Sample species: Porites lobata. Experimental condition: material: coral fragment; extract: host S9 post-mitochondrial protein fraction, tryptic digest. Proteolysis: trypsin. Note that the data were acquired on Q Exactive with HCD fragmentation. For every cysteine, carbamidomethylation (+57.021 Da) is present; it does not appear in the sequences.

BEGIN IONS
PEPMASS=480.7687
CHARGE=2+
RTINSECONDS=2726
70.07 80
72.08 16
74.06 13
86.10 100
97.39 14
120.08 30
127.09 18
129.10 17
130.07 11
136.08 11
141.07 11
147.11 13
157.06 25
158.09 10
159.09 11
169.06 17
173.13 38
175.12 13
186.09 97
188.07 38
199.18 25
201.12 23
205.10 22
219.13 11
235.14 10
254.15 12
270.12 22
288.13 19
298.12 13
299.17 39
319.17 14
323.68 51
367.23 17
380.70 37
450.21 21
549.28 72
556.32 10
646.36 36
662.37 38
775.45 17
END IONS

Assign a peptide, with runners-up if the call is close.
ANLIVMGSR 99%

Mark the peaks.
immonium L/I at 86.10, b2 at 186.09, y5 at 549.28, b3 at 299.17, y6 at 662.37, y4 at 450.21, y7 at 775.45, b2-NH3 at 169.06, immonium V at 72.08, y3 at 319.17, y1 at 175.12, a2 at 158.09

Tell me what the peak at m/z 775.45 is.
m/z: 775.45 | Ion: y7 | Description: the last 7 residues (LIVMGSR), charge 1+